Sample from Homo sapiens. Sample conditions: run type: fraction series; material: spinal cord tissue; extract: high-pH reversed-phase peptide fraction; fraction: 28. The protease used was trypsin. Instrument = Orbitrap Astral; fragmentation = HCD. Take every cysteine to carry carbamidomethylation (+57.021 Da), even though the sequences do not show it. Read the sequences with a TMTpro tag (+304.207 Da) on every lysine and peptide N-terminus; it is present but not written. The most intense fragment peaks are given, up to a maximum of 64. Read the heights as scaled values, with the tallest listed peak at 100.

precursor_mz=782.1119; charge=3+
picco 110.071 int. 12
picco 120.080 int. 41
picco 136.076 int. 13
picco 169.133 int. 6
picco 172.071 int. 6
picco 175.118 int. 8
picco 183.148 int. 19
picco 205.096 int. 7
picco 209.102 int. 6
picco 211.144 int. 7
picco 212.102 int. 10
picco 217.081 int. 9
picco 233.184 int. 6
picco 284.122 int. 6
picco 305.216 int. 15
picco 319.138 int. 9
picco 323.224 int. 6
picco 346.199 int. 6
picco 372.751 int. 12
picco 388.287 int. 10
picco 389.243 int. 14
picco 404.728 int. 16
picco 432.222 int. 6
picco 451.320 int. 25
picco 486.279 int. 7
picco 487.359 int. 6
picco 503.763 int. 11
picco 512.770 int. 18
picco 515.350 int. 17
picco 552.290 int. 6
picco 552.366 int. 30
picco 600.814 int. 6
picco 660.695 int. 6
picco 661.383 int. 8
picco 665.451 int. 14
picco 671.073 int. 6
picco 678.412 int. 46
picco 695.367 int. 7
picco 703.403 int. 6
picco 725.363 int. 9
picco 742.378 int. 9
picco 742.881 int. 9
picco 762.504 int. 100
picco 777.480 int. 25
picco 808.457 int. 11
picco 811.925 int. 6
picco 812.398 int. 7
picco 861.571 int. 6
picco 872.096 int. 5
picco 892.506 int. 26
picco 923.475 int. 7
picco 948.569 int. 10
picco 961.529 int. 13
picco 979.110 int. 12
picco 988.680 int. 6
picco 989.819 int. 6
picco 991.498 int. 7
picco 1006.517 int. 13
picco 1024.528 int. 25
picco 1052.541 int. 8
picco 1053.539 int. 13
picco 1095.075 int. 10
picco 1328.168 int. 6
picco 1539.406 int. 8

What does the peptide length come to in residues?
It has 15 residues.

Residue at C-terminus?
K (lysine).

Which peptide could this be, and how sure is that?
{"PIYVDCFGNLVPLTK": "confident, 99%"}

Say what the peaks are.
ion	m/z
y4+	762.50
b3+	678.41
F immonium	120.08
y2+	552.37
b5+	892.51
b4+	777.48
y1+	451.32
internal PL-CO	183.15
b2+	515.35
whole tag	305.22
y3+	665.45
Y immonium	136.08
y4-H2O++	372.75
internal FGN	319.14
b6+	1052.54
internal PL	211.14
internal FG	205.10
y5+	861.57
a2+	487.36
internal GN	172.07
internal FGNL	432.22

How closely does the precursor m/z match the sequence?
A theoretical m/z of 782.1125 puts the error at -0.8 ppm.